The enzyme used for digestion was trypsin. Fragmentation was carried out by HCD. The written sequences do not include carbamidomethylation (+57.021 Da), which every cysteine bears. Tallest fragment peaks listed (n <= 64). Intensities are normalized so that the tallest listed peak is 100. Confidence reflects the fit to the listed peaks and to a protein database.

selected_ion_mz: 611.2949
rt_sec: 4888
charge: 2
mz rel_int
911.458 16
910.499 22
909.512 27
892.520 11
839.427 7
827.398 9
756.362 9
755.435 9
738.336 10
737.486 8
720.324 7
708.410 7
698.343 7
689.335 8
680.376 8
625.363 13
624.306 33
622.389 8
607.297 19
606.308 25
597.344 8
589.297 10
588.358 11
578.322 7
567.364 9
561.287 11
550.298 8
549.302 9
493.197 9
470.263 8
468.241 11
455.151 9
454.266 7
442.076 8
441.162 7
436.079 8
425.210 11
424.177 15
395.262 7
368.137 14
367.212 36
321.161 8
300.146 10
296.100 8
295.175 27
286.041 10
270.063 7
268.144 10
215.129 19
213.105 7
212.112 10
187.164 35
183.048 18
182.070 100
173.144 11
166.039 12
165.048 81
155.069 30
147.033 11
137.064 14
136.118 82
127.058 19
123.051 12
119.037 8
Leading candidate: GPGPDSLMATLY, highly likely
Mods: none; Error: +0.4 ppm; Cleavages seen: 3 of 11; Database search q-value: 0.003; Cleavage: one end was not made by the enzyme
Explained peaks: y2 at 295.175, b5 at 424.177, b6-H2O at 493.197, b7-H2O at 606.308, b7 at 624.306